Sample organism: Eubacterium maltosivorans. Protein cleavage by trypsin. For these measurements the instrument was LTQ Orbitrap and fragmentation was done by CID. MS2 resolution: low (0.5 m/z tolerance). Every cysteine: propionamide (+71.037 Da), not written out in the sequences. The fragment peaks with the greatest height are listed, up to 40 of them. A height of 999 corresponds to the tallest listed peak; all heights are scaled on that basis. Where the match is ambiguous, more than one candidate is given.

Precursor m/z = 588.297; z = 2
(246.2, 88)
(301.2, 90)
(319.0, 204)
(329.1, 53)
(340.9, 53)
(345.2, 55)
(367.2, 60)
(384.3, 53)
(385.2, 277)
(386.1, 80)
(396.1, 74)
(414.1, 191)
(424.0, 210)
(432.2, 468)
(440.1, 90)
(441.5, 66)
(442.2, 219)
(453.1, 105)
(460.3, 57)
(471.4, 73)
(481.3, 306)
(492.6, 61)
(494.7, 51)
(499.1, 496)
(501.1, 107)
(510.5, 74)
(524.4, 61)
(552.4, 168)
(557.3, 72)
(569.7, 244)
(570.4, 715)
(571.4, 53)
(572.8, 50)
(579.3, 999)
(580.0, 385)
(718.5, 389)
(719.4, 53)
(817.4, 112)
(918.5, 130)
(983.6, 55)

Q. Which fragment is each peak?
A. 246.2 -> y2 +AR; 345.2 -> y3 +V; 460.3 -> y4 +D; 718.5 -> y6 +EE; 817.4 -> y7 +V; 918.5 -> y8 +T; 510.5 -> y9^2 +T; 442.2 -> y4-18; 440.1 -> b5-18; 983.6 -> b10-18; 579.3 -> parent-18^2; 719.4 -> y6 isotope

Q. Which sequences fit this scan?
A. VGTTVEEDVAR (99%)